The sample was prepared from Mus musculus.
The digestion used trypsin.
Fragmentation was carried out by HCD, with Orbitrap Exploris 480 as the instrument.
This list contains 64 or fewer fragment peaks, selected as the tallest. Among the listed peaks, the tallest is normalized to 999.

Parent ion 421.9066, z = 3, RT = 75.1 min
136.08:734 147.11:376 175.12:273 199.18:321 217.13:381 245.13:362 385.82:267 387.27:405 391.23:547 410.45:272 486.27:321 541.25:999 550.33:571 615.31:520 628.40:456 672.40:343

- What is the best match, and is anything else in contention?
  ERSLEVYLVR
Probability correct: 99%

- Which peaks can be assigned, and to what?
  Y immonium (136.08) | y4 (550.33) | b5 (615.31) | y3 (387.27) | b4 (486.27) | y1 (175.12)

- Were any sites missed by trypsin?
  1 (after R2).

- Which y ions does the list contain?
  y1, y3 and y4.

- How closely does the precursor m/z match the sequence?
  The calculated m/z is 421.9067, so the error is -0.2 ppm.